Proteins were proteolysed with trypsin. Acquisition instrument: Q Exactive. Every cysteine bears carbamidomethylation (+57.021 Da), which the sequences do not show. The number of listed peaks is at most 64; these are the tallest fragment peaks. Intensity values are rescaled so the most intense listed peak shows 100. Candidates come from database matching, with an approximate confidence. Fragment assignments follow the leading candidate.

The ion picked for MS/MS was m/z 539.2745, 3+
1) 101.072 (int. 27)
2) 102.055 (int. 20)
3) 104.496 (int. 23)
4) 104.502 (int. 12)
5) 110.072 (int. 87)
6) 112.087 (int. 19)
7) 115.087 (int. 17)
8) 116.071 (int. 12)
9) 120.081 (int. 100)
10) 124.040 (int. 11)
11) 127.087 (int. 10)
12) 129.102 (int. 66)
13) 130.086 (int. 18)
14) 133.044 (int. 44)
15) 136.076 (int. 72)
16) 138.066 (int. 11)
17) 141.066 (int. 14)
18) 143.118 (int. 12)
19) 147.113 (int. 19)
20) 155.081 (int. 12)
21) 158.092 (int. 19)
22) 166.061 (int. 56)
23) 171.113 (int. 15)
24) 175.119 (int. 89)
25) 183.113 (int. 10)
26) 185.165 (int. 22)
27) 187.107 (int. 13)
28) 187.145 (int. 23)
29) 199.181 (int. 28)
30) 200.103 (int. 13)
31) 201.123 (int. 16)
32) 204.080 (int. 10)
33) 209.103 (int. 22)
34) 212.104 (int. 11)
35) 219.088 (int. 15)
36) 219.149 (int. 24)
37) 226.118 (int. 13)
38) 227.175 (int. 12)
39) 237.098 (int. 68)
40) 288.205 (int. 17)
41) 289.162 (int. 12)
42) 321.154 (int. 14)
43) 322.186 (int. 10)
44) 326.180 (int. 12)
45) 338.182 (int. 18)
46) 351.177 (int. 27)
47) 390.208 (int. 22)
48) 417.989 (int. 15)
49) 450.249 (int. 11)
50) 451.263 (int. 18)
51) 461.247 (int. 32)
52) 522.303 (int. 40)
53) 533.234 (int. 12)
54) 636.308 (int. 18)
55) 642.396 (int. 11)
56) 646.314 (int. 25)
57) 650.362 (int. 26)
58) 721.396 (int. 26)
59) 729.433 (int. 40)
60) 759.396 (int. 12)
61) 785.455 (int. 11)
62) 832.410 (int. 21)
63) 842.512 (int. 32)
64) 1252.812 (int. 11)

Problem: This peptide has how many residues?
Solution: Peptide length = 14 residues.

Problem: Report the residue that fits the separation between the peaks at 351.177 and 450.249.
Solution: That is a gap of 99.072, so it matches valine (V) (residue mass 99.068).

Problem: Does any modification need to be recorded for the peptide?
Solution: Modifications to report: none.

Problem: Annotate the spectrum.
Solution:
  175.119 y1
  338.182 y2
  451.263 y3
  522.303 y4
  650.362 y5
  721.396 y6
  351.177 b3
  450.249 b4
  636.308 b6
  158.092 y1-NH3
  321.154 y2-NH3
  101.072 imm. Q
  102.055 imm. E
  110.072 imm. H
  112.087 imm. R-NH3
  133.044 imm. C(cam)
  136.076 imm. Y

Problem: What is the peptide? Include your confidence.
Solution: VNHVGEVCAQALYR
Confidence in the match: 0.99
Close rivals: -

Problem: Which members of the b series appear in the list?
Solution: b3, b4 and b6.